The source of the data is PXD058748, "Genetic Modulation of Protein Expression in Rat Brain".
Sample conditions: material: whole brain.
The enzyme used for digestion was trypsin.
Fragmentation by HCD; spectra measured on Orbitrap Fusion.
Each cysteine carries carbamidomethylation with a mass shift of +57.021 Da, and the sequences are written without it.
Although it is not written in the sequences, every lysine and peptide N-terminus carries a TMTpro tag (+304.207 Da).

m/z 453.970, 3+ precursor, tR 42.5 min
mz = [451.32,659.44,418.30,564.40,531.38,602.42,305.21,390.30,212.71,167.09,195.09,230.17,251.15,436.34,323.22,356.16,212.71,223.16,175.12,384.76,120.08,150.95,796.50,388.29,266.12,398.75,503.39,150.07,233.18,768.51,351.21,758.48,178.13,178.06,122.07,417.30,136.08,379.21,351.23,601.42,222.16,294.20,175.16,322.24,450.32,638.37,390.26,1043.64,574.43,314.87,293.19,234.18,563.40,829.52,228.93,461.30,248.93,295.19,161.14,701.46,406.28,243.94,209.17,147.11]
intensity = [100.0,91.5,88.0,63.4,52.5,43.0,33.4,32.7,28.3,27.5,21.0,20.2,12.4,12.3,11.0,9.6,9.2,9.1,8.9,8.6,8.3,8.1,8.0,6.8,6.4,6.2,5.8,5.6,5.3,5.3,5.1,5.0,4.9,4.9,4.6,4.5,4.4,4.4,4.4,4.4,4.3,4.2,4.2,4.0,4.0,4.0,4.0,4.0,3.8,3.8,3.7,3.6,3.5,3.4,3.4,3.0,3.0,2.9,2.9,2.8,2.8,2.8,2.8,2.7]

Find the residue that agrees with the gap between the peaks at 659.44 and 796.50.
The match is histidine (H): gap 137.06, residue mass 137.06.

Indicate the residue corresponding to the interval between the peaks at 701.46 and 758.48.
The residue matching the gap of 57.02 is glycine (G), residue mass 57.02.

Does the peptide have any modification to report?
No, none to report.

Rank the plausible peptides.
1) LLAGHLK	very high

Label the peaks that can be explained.
mz,ion
167.09,int GH-CO
195.09,int GH
223.16,int HL-CO
251.15,int HL
266.12,int AGH
305.21,cleaved tag
314.87,y6+++
351.23,y3++
379.21,int LAGH
390.30,a1
398.75,b5++
418.30,b1
451.32,y1
503.39,a2
531.38,b2
564.40,y2
574.43,a3
602.42,b3
659.44,b4
701.46,y3
758.48,y4
768.51,a5
796.50,b5
829.52,y5